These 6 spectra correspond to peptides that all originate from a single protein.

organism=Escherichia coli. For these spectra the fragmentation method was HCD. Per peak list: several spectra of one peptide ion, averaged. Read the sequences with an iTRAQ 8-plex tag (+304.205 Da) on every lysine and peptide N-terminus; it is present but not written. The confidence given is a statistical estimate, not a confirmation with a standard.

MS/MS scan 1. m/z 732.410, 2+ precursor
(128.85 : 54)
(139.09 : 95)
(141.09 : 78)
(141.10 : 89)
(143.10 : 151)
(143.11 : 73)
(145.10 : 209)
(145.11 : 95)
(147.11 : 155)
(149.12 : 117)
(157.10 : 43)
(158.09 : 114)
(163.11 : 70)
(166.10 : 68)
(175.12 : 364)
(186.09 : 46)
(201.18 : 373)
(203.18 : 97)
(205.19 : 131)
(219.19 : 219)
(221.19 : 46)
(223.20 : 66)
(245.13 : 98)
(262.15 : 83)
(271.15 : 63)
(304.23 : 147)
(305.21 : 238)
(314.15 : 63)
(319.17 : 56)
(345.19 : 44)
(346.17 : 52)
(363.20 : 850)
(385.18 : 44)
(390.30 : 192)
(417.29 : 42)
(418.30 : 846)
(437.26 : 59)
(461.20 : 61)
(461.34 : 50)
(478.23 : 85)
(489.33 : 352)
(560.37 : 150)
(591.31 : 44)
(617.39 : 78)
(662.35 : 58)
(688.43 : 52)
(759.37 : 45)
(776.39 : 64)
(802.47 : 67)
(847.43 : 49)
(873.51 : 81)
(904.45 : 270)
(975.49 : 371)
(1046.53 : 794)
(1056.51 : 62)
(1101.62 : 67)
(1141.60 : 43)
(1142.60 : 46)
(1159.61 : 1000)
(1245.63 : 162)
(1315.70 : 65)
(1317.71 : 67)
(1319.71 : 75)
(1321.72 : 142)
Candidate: LAAGANALDTSR
Match confidence: 99%
Identified fragments:
(128.85 : 54) none
(139.09 : 95) none
(141.09 : 78) none
(141.10 : 89) none
(143.10 : 151) none
(143.11 : 73) none
(145.10 : 209) none
(145.11 : 95) none
(147.11 : 155) none
(149.12 : 117) none
(157.10 : 43) none
(158.09 : 114) y1-17
(163.11 : 70) none
(166.10 : 68) none
(175.12 : 364) y1
(186.09 : 46) int(AN)
(201.18 : 373) none
(203.18 : 97) none
(205.19 : 131) none
(219.19 : 219) none
(221.19 : 46) none
(223.20 : 66) none
(245.13 : 98) y2-17
(262.15 : 83) y2
(271.15 : 63) none
(304.23 : 147) none
(305.21 : 238) intact tag
(314.15 : 63) int(AGAN)
(319.17 : 56) none
(345.19 : 44) y3-18
(346.17 : 52) y3-17
(363.20 : 850) y3
(385.18 : 44) none
(390.30 : 192) a1
(417.29 : 42) none
(418.30 : 846) b1
(437.26 : 59) none
(461.20 : 61) y4-17
(461.34 : 50) a2
(478.23 : 85) y4
(489.33 : 352) b2
(560.37 : 150) b3
(591.31 : 44) y5
(617.39 : 78) b4
(662.35 : 58) y6
(688.43 : 52) b5
(759.37 : 45) y7-17
(776.39 : 64) y7
(802.47 : 67) b6
(847.43 : 49) y8
(873.51 : 81) b7
(904.45 : 270) y9
(975.49 : 371) y10
(1046.53 : 794) y11
(1056.51 : 62) none
(1101.62 : 67) b9
(1141.60 : 43) none
(1142.60 : 46) none
(1159.61 : 1000) none
(1245.63 : 162) none
(1315.70 : 65) none
(1317.71 : 67) none
(1319.71 : 75) none
(1321.72 : 142) none

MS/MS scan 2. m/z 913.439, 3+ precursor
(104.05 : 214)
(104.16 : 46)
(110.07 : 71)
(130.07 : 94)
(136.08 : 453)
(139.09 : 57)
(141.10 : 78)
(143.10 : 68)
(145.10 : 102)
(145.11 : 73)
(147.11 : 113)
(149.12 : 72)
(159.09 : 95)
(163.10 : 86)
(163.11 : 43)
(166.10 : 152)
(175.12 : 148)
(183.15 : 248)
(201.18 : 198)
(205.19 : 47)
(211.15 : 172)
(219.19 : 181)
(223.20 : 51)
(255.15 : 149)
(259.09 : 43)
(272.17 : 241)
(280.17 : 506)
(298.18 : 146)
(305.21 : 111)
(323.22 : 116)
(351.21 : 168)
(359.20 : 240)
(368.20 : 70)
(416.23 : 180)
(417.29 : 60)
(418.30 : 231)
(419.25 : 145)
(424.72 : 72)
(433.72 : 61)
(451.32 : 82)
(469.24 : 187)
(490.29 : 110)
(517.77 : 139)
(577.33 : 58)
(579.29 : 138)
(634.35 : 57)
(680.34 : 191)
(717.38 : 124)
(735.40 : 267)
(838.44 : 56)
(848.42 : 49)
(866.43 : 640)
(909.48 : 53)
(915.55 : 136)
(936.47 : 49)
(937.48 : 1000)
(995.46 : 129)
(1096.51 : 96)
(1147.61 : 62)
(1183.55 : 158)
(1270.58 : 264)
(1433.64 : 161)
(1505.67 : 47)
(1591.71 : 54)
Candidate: NASGTMAPLSAYSSTEWTYGSPR
Match confidence: 98%
Identified fragments:
(104.05 : 214) M immonium
(104.16 : 46) none
(110.07 : 71) none
(130.07 : 94) none
(136.08 : 453) Y immonium
(139.09 : 57) none
(141.10 : 78) none
(143.10 : 68) none
(145.10 : 102) none
(145.11 : 73) none
(147.11 : 113) none
(149.12 : 72) none
(159.09 : 95) W immonium
(163.10 : 86) none
(163.11 : 43) none
(166.10 : 152) none
(175.12 : 148) y1
(183.15 : 248) int(PL-28)
(201.18 : 198) none
(205.19 : 47) none
(211.15 : 172) int(PL)
(219.19 : 181) none
(223.20 : 51) none
(255.15 : 149) y2-17
(259.09 : 43) none
(272.17 : 241) y2
(280.17 : 506) int(PLS-18)
(298.18 : 146) int(PLS)
(305.21 : 111) intact tag
(323.22 : 116) none
(351.21 : 168) none
(359.20 : 240) y3
(368.20 : 70) none
(416.23 : 180) y4
(417.29 : 60) none
(418.30 : 231) none
(419.25 : 145) b1
(424.72 : 72) none
(433.72 : 61) none
(451.32 : 82) none
(469.24 : 187) none
(490.29 : 110) b2
(517.77 : 139) none
(577.33 : 58) b3
(579.29 : 138) y5
(634.35 : 57) b4
(680.34 : 191) y6
(717.38 : 124) b5-18
(735.40 : 267) b5
(838.44 : 56) a6
(848.42 : 49) b6-18
(866.43 : 640) b6
(909.48 : 53) a7
(915.55 : 136) none
(936.47 : 49) none
(937.48 : 1000) b7
(995.46 : 129) y8
(1096.51 : 96) y9
(1147.61 : 62) b9
(1183.55 : 158) y10
(1270.58 : 264) y11
(1433.64 : 161) y12
(1505.67 : 47) none
(1591.71 : 54) y14

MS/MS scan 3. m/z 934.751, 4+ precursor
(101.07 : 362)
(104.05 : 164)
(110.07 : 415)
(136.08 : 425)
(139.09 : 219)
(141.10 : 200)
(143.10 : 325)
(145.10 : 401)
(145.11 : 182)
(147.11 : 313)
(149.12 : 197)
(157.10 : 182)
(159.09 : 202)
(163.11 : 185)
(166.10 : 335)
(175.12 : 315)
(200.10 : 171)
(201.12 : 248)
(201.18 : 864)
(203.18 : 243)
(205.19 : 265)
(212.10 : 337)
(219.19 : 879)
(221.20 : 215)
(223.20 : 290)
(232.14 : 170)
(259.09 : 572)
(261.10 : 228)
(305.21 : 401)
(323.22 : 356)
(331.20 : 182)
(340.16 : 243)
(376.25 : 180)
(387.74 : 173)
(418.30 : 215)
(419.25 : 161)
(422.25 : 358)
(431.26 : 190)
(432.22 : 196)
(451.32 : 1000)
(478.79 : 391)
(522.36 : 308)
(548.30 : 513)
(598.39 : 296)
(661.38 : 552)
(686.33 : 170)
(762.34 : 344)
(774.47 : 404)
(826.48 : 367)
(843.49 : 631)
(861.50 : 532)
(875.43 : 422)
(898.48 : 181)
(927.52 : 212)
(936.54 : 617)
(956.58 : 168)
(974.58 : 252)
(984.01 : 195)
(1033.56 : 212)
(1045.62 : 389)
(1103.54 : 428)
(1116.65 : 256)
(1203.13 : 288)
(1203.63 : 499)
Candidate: NELLSLAAQSPNQVTGVRPN(+0.98)GLEDTPMFK
Match confidence: 98%
Identified fragments:
(101.07 : 362) Q immonium
(104.05 : 164) M immonium
(110.07 : 415) none
(136.08 : 425) none
(139.09 : 219) none
(141.10 : 200) none
(143.10 : 325) none
(145.10 : 401) none
(145.11 : 182) none
(147.11 : 313) none
(149.12 : 197) none
(157.10 : 182) none
(159.09 : 202) none
(163.11 : 185) none
(166.10 : 335) none
(175.12 : 315) none
(200.10 : 171) none
(201.12 : 248) none
(201.18 : 864) none
(203.18 : 243) none
(205.19 : 265) none
(212.10 : 337) none
(219.19 : 879) none
(221.20 : 215) none
(223.20 : 290) none
(232.14 : 170) none
(259.09 : 572) none
(261.10 : 228) none
(305.21 : 401) intact tag
(323.22 : 356) none
(331.20 : 182) none
(340.16 : 243) int(PNQ)
(376.25 : 180) none
(387.74 : 173) none
(418.30 : 215) none
(419.25 : 161) b1
(422.25 : 358) none
(431.26 : 190) none
(432.22 : 196) none
(451.32 : 1000) y1
(478.79 : 391) none
(522.36 : 308) none
(548.30 : 513) b2
(598.39 : 296) y2
(661.38 : 552) b3
(686.33 : 170) none
(762.34 : 344) none
(774.47 : 404) b4
(826.48 : 367) y4
(843.49 : 631) b5-18
(861.50 : 532) b5
(875.43 : 422) none
(898.48 : 181) none
(927.52 : 212) y5
(936.54 : 617) none
(956.58 : 168) b6-18
(974.58 : 252) b6
(984.01 : 195) y15^2
(1033.56 : 212) y16^2
(1045.62 : 389) b7
(1103.54 : 428) none
(1116.65 : 256) b8
(1203.13 : 288) y19^2
(1203.63 : 499) y19^2 M+1

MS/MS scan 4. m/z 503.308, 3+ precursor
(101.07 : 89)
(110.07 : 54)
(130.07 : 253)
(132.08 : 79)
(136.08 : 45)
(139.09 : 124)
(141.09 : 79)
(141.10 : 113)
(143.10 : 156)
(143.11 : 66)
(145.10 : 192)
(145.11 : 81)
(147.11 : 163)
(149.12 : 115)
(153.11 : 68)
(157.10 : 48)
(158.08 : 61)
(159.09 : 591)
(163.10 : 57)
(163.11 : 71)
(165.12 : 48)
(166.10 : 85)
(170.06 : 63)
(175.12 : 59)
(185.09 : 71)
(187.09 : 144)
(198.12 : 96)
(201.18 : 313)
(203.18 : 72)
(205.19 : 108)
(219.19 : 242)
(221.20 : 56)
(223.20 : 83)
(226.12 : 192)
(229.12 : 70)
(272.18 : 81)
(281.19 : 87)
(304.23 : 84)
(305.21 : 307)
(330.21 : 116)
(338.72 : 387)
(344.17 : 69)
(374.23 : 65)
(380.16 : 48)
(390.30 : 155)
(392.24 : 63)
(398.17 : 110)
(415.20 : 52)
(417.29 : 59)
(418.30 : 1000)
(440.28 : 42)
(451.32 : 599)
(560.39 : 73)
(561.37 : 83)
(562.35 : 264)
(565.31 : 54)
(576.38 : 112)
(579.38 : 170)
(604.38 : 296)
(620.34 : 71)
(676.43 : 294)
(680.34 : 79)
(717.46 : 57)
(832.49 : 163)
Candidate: IWLDPQK
Match confidence: 99%
Identified fragments:
(101.07 : 89) Q immonium
(110.07 : 54) none
(130.07 : 253) none
(132.08 : 79) none
(136.08 : 45) none
(139.09 : 124) none
(141.09 : 79) none
(141.10 : 113) none
(143.10 : 156) none
(143.11 : 66) none
(145.10 : 192) none
(145.11 : 81) none
(147.11 : 163) none
(149.12 : 115) none
(153.11 : 68) none
(157.10 : 48) none
(158.08 : 61) none
(159.09 : 591) W immonium
(163.10 : 57) none
(163.11 : 71) none
(165.12 : 48) none
(166.10 : 85) none
(170.06 : 63) none
(175.12 : 59) none
(185.09 : 71) none
(187.09 : 144) none
(198.12 : 96) int(PQ-28)
(201.18 : 313) none
(203.18 : 72) none
(205.19 : 108) none
(219.19 : 242) none
(221.20 : 56) none
(223.20 : 83) none
(226.12 : 192) int(PQ)
(229.12 : 70) int(LD)
(272.18 : 81) none
(281.19 : 87) none
(304.23 : 84) none
(305.21 : 307) intact tag
(330.21 : 116) y3-17^2
(338.72 : 387) y3^2
(344.17 : 69) none
(374.23 : 65) none
(380.16 : 48) none
(390.30 : 155) a1
(392.24 : 63) none
(398.17 : 110) none
(415.20 : 52) int(WLD)
(417.29 : 59) none
(418.30 : 1000) b1
(440.28 : 42) none
(451.32 : 599) y1
(560.39 : 73) none
(561.37 : 83) y2-18
(562.35 : 264) y2-17
(565.31 : 54) none
(576.38 : 112) a2
(579.38 : 170) y2
(604.38 : 296) b2
(620.34 : 71) none
(676.43 : 294) y3
(680.34 : 79) none
(717.46 : 57) b3
(832.49 : 163) b4

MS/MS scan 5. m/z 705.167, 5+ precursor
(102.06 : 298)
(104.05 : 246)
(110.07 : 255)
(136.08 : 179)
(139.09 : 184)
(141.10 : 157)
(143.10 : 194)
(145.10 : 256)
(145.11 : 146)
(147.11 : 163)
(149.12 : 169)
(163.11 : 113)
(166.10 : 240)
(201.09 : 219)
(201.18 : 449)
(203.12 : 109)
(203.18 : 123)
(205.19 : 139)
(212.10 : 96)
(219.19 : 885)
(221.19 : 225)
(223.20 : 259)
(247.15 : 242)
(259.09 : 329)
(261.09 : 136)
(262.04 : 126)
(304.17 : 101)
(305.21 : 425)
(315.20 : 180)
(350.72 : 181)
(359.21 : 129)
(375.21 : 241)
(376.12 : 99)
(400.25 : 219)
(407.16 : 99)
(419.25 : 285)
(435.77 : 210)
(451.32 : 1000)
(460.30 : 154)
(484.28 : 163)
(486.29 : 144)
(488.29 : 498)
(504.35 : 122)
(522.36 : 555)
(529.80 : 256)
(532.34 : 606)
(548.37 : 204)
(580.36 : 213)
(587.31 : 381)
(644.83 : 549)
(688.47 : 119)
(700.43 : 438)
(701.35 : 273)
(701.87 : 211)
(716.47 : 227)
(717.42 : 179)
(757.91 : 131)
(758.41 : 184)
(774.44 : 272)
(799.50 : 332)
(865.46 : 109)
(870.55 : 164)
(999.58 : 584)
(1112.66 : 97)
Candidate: NLPAVAELGTASGFDMELLDN(+0.98)GNLGHEK
Match confidence: 90%
Runners-up: NLPAVAELGTASGFDMELLDNGN(+0.98)LGHEK (confidence 5%)
Identified fragments for the first candidate:
(102.06 : 298) E immonium
(104.05 : 246) M immonium
(110.07 : 255) H immonium
(136.08 : 179) none
(139.09 : 184) none
(141.10 : 157) none
(143.10 : 194) none
(145.10 : 256) none
(145.11 : 146) none
(147.11 : 163) none
(149.12 : 169) none
(163.11 : 113) none
(166.10 : 240) none
(201.09 : 219) int(AE)
(201.18 : 449) none
(203.12 : 109) none
(203.18 : 123) none
(205.19 : 139) none
(212.10 : 96) none
(219.19 : 885) none
(221.19 : 225) none
(223.20 : 259) none
(247.15 : 242) none
(259.09 : 329) none
(261.09 : 136) int(ME)
(262.04 : 126) none
(304.17 : 101) none
(305.21 : 425) intact tag
(315.20 : 180) none
(350.72 : 181) none
(359.21 : 129) y3^2
(375.21 : 241) none
(376.12 : 99) int(DME)
(400.25 : 219) none
(407.16 : 99) int(SGFD)
(419.25 : 285) b1
(435.77 : 210) none
(451.32 : 1000) y1
(460.30 : 154) none
(484.28 : 163) none
(486.29 : 144) none
(488.29 : 498) none
(504.35 : 122) a2
(522.36 : 555) none
(529.80 : 256) y7^2
(532.34 : 606) b2
(548.37 : 204) none
(580.36 : 213) y2
(587.31 : 381) y8^2
(644.83 : 549) y9^2
(688.47 : 119) none
(700.43 : 438) b4
(701.35 : 273) none
(701.87 : 211) none
(716.47 : 227) none
(717.42 : 179) y3
(757.91 : 131) y11^2
(758.41 : 184) y11^2 M+1
(774.44 : 272) y4
(799.50 : 332) b5
(865.46 : 109) none
(870.55 : 164) none
(999.58 : 584) b7
(1112.66 : 97) b8

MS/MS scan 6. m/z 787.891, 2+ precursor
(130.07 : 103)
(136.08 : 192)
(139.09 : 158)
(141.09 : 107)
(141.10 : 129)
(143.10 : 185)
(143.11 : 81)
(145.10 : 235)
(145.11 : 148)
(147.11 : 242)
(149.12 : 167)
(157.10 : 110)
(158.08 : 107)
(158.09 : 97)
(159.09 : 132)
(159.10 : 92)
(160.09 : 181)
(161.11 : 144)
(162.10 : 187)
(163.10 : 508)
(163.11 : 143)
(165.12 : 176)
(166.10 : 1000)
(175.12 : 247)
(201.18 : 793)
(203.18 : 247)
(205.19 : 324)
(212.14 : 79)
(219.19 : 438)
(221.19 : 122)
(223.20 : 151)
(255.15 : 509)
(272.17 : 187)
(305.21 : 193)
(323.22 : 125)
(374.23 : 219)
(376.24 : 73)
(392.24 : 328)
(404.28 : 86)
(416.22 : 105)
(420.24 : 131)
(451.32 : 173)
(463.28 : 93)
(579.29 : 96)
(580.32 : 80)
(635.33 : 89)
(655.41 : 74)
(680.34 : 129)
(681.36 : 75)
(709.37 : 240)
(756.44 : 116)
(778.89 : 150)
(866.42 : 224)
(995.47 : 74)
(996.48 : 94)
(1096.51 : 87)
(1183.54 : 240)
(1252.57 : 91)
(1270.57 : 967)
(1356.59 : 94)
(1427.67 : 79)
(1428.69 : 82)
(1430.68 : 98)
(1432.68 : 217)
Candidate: SSTEWTYGSPR
Match confidence: 99%
Identified fragments:
(130.07 : 103) none
(136.08 : 192) Y immonium
(139.09 : 158) none
(141.09 : 107) none
(141.10 : 129) none
(143.10 : 185) none
(143.11 : 81) none
(145.10 : 235) none
(145.11 : 148) none
(147.11 : 242) none
(149.12 : 167) none
(157.10 : 110) none
(158.08 : 107) none
(158.09 : 97) y1-17
(159.09 : 132) W immonium
(159.10 : 92) none
(160.09 : 181) none
(161.11 : 144) none
(162.10 : 187) none
(163.10 : 508) none
(163.11 : 143) none
(165.12 : 176) none
(166.10 : 1000) none
(175.12 : 247) y1
(201.18 : 793) none
(203.18 : 247) none
(205.19 : 324) none
(212.14 : 79) none
(219.19 : 438) none
(221.19 : 122) none
(223.20 : 151) none
(255.15 : 509) y2-17
(272.17 : 187) y2
(305.21 : 193) intact tag
(323.22 : 125) none
(374.23 : 219) none
(376.24 : 73) none
(392.24 : 328) b1
(404.28 : 86) none
(416.22 : 105) y4
(420.24 : 131) none
(451.32 : 173) none
(463.28 : 93) none
(579.29 : 96) y5
(580.32 : 80) b3
(635.33 : 89) none
(655.41 : 74) none
(680.34 : 129) y6
(681.36 : 75) none
(709.37 : 240) b4
(756.44 : 116) none
(778.89 : 150) prec-18^2
(866.42 : 224) y7
(995.47 : 74) y8
(996.48 : 94) b6
(1096.51 : 87) y9
(1183.54 : 240) y10
(1252.57 : 91) none
(1270.57 : 967) none
(1356.59 : 94) none
(1427.67 : 79) none
(1428.69 : 82) none
(1430.68 : 98) none
(1432.68 : 217) none

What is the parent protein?
Multidrug resistance protein MdtF (mdtF, P37637).

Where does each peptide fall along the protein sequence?
IWLDPQK (186-192), LAAGANALDTSR (293-304), NLPAVAELGTASGFDMELLDNGNLGHEK (665-692), NELLSLAAQSPNQVTGVRPNGLEDTPMFK (698-726), NASGTMAPLSAYSSTEWTYGSPR (791-813), SSTEWTYGSPR (803-813).

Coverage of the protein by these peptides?
Residue count: 99 covered of 1037 total (10%).